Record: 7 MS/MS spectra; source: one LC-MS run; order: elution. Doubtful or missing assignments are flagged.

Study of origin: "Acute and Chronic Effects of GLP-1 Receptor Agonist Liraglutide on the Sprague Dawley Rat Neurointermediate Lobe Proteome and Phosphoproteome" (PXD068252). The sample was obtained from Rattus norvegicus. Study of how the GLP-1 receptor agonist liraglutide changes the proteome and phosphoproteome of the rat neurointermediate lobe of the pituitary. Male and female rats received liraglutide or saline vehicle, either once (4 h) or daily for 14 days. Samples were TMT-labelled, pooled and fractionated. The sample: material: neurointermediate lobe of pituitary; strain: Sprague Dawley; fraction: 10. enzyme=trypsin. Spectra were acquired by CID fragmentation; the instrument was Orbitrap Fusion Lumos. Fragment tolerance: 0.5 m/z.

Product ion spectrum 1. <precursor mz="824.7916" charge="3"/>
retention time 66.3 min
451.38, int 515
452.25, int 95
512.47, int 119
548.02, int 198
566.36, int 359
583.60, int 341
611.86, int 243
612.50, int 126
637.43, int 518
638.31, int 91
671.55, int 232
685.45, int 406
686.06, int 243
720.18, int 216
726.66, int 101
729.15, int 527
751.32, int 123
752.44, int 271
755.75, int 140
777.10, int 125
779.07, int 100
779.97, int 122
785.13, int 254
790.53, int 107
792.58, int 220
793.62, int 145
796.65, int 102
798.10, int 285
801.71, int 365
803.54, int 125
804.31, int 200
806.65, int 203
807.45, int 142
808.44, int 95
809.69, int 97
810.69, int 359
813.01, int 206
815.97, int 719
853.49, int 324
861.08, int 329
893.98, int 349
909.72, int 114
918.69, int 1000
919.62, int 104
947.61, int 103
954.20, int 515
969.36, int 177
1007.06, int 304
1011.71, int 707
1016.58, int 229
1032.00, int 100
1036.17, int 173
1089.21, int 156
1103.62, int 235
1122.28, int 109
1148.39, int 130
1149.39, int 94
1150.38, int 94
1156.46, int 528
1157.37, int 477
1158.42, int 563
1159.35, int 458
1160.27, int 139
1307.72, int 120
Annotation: 451.38 [y1+]; 452.25 [y1+ M+1]; 512.47 [b4++]; 548.02 [b5++]; 566.36 [y2+]; 583.60 [b6++]; 611.86 [b7++]; 637.43 [y3+]; 638.31 [y3+ M+1]; 685.45 [b8++]; 720.18 [b9-H2O++]; 729.15 [b9++]; 752.44 [y4+]; 810.69 [b10++ or a2+]; 853.49 [y5+]; 861.08 [b11++]; 909.72 [b12-H2O++]; 918.69 [b12++]; 954.20 [b13++]; 1011.71 [b14++]; 1016.58 [y6+]; 1103.62 [y7+]; 1307.72 [y9+]
Top hit: (tmtpro)-K(tmtpro)TGQAAGFSYTDAN(deam)K(tmtpro)
Probability correct: 0.99
Other contenders: none

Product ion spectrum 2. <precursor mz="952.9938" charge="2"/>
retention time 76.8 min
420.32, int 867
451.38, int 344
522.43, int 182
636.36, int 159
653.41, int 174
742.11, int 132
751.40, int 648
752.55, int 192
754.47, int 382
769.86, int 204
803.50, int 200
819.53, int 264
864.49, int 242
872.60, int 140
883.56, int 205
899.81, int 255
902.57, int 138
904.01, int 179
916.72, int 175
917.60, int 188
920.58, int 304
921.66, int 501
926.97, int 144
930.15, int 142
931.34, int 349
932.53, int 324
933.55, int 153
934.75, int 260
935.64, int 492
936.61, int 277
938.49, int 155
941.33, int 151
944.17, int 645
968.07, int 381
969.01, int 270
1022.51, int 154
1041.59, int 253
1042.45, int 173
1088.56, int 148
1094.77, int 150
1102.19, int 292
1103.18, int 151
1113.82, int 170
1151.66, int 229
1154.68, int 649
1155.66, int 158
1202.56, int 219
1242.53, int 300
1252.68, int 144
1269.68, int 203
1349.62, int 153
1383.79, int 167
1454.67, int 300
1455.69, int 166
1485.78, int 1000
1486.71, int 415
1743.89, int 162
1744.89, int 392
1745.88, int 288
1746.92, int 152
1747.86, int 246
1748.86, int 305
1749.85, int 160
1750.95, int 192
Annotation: 420.32 [b1+]; 451.38 [y1+]; 522.43 [y2+]; 636.36 [b3+]; 653.41 [y3+]; 751.40 [b4+]; 752.55 [b4+ M+1]; 754.47 [y4+]; 864.49 [b5+]; 883.56 [y5+]; 944.17 [precursor-H2O++]; 1022.51 [b7+]; 1041.59 [y7+]; 1042.45 [y7+ M+1]; 1151.66 [b8+]; 1154.68 [y8+]; 1155.66 [y8+ M+1]; 1252.68 [b9+ or y9-NH3+]; 1269.68 [y9+]; 1383.79 [b10+]; 1454.67 [b11+]; 1455.69 [b11+ M+1]; 1485.78 [y11+]; 1486.71 [y11+ M+1]
Top hit: (tmtpro)-N(deam)SEDLSAETMAK(tmtpro)
Probability correct: 0.99
Other contenders: none

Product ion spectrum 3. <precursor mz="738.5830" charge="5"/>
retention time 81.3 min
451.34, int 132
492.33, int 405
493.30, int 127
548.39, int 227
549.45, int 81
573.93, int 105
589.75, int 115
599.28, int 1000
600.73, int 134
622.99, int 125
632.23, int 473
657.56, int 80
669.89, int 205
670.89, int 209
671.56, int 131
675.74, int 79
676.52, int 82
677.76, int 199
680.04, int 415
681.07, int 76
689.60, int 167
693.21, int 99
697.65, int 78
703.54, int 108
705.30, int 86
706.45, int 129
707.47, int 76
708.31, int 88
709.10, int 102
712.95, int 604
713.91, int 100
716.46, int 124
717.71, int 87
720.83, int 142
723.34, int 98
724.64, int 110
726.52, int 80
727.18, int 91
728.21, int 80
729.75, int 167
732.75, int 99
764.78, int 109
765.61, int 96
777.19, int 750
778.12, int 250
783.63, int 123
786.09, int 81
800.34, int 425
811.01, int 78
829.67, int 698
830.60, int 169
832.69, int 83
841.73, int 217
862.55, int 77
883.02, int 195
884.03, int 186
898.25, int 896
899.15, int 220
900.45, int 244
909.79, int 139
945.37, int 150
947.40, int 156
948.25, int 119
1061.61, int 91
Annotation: 492.33 [y4+]; 493.30 [y4+ M+1]; 573.93 [b7++]; 599.28 [y13+++ or b13+++]; 632.23 [y14+++ or b14+++]; 680.04 [b9++]; 703.54 [b3+]; 712.95 [b16+++]; 777.19 [y11++]; 829.67 [b12++]; 898.25 [y13++ or b13++]
Top hit: (tmtpro)-RELEGEQPDGLEHVLEPDTEK(tmtpro)ADGPYR isolated at M+1
Probability correct: 0.98
Other contenders: none

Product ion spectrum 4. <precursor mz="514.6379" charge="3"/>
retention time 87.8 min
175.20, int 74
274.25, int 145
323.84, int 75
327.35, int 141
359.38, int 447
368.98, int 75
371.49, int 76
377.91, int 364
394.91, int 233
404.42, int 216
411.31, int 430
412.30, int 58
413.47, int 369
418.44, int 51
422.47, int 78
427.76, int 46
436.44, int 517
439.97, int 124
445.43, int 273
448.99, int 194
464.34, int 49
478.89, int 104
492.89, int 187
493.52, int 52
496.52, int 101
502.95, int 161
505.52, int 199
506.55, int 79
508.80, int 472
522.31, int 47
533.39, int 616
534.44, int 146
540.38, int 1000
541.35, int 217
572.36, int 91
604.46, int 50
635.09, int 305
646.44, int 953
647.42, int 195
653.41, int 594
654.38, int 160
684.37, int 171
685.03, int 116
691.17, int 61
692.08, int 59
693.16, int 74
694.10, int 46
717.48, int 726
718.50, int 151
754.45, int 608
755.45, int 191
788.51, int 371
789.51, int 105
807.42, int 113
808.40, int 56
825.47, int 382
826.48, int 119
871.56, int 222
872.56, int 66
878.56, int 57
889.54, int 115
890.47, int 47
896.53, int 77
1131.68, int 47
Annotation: 175.20 [y1+]; 274.25 [y2+]; 327.35 [y5++]; 359.38 [b4++]; 377.91 [y6++]; 394.91 [b5++]; 404.42 [y7-H2O++]; 411.31 [y3+]; 412.30 [y3+ M+1]; 413.47 [y7++]; 418.44 [b1+]; 436.44 [b6-H2O++]; 439.97 [y8-H2O++]; 445.43 [b6++]; 448.99 [y8++]; 492.89 [b7-H2O++]; 496.52 [y9-H2O++]; 505.52 [y9++]; 508.80 [precursor-H2O+++]; 522.31 [y4-H2O+]; 533.39 [b2+]; 534.44 [b2+ M+1]; 540.38 [y4+]; 541.35 [y4+ M+1]; 635.09 [b9++]; 646.44 [b3+]; 647.42 [b3+ M+1]; 653.41 [y5+]; 654.38 [y5+ M+1]; 684.37 [b10++]; 717.48 [b4+]; 718.50 [b4+ M+1]; 754.45 [y6+]; 755.45 [y6+ M+1]; 788.51 [b5+]; 789.51 [b5+ M+1]; 825.47 [y7+]; 826.48 [y7+ M+1]; 871.56 [b6-H2O+]; 872.56 [b6-H2O+ M+1]; 878.56 [y8-H2O+]; 889.54 [b6+]; 890.47 [b6+ M+1]; 896.53 [y8+]; 1131.68 [b8+]
Top hit: (tmtpro)-IDIAATLEHVR
Probability correct: 0.99
Other contenders: none

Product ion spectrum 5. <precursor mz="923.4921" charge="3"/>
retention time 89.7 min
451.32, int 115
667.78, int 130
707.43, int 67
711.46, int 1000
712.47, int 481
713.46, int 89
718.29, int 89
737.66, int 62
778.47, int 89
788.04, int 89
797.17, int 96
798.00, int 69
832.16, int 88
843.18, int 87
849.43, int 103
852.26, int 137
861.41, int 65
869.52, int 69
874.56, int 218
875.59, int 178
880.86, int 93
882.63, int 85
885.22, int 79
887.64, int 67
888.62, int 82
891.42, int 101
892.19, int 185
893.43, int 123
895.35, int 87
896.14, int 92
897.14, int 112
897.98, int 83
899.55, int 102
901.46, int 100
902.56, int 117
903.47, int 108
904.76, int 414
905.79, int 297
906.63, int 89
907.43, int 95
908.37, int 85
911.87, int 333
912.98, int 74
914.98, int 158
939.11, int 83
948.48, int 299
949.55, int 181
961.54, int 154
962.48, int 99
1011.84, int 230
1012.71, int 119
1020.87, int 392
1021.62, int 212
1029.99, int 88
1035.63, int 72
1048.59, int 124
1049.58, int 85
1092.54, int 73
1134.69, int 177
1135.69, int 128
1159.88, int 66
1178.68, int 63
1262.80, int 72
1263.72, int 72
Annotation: 451.32 [y1+]; 707.43 [b4+]; 711.46 [y3+]; 712.47 [y3+ M+1]; 718.29 [y10++ or b12++]; 737.66 [b13-H2O++]; 778.47 [b5+]; 788.04 [b14-H2O++]; 797.17 [b14++]; 849.43 [b6+]; 874.56 [y4+]; 904.76 [b16++]; 939.11 [b17-H2O++]; 948.48 [b7+ or b17++]; 961.54 [y5+]; 962.48 [y5+ M+1]; 1020.87 [b18-H2O++]; 1035.63 [b8+]; 1048.59 [y6+]; 1049.58 [y6+ M+1]; 1134.69 [b9+]; 1135.69 [b9+ M+1]; 1159.88 [b20++]; 1262.80 [b10+]; 1263.72 [b10+ M+1]
Top hit: (tmtpro)-SN(deam)SIAAVSVQATGTQSSYPYK(tmtpro)
Probability correct: 0.95
Other contenders: none

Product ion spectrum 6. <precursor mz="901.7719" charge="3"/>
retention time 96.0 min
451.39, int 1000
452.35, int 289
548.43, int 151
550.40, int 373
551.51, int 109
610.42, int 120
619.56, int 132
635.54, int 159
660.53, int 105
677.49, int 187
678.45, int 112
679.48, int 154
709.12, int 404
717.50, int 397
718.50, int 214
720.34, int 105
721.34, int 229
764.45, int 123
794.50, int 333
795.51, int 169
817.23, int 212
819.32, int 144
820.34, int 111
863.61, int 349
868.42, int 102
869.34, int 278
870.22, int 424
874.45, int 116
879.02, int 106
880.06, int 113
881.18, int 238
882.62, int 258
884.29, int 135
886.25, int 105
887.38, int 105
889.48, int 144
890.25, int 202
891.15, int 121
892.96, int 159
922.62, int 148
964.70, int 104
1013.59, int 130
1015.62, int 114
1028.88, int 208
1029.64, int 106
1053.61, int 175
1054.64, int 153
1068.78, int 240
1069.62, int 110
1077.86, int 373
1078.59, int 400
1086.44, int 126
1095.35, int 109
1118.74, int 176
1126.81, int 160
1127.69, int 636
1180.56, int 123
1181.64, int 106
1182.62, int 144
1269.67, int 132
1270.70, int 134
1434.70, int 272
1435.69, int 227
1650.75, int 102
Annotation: 451.39 [y1+]; 452.35 [y1+ M+1]; 550.40 [y2+]; 551.51 [y2+ M+1]; 619.56 [b10-H3PO4++]; 635.54 [y8++]; 677.49 [b4+]; 679.48 [y3+]; 709.12 [b11-H2O++]; 764.45 [b5+]; 794.50 [y4+]; 795.51 [y4+ M+1]; 869.34 [precursor-H3PO4+++]; 882.62 [b14-H2O++]; 922.62 [y5+]; 1053.61 [y6+]; 1077.86 [b17++ or b18-H3PO4++]; 1182.62 [y7+]; 1269.67 [y8+]; 1434.70 [b11+]; 1435.69 [b11+ M+1]; 1650.75 [b13+]
Top hit: (tmtpro)-SATLSS(ph)TDSTVSEMQDEVK(tmtpro)
Probability correct: 0.45
Other contenders: (tmtpro)-SATLSSTDS(ph)TVSEMQDEVK(tmtpro) (confidence 0.35); (tmtpro)-SATLSST(ph)DSTVSEMQDEVK(tmtpro) (confidence 0.05); (tmtpro)-SATLS(ph)STDSTVSEMQDEVK(tmtpro) (confidence 0.05)
The fragments leave the site open.

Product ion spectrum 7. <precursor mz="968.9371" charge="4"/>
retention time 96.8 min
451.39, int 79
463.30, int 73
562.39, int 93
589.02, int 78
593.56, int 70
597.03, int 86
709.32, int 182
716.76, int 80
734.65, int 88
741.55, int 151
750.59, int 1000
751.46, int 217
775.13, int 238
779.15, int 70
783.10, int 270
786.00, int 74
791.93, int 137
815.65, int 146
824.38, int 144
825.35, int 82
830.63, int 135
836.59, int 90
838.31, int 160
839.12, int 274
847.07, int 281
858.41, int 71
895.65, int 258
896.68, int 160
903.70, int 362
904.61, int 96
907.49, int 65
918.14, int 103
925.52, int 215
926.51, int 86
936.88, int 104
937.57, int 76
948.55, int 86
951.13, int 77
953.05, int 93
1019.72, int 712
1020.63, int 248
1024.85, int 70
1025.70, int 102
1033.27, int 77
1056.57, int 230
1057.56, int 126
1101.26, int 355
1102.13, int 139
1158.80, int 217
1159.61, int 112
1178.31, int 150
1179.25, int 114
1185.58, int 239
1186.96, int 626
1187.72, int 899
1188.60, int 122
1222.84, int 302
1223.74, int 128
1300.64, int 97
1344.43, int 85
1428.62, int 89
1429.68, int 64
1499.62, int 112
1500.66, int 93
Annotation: 451.39 [y1+]; 463.30 [b5++]; 562.39 [b2+]; 593.56 [b7++]; 597.03 [y8++]; 709.32 [b3+]; 734.65 [y16+++]; 741.55 [y4-NH3+]; 750.59 [b10++]; 783.10 [y11++]; 791.93 [y18+++]; 815.65 [y19+++]; 824.38 [b4+]; 825.35 [b4+ M+1]; 836.59 [b12++]; 847.07 [y12++]; 858.41 [y20+++]; 903.70 [y13++]; 907.49 [b5-H2O+]; 925.52 [b5+]; 926.51 [b5+ M+1]; 1019.72 [y15++]; 1020.63 [y6+]; 1024.85 [b15-H2O++]; 1056.57 [b6+]; 1057.56 [b6+ M+1]; 1101.26 [y16++]; 1158.80 [y17++]; 1185.58 [b7+]; 1186.96 [y18++]; 1222.84 [y19++]; 1300.64 [b8+]; 1344.43 [y21++]; 1428.62 [b9+]; 1429.68 [b9+ M+1]; 1499.62 [b10+]; 1500.66 [b10+ M+1]
Top hit: (tmtpro)-QEFDTMEDQAGDYTMLQDQEGDM(ox)DHGLK(tmtpro) isolated at M+1
Probability correct: 0.85
Other contenders: none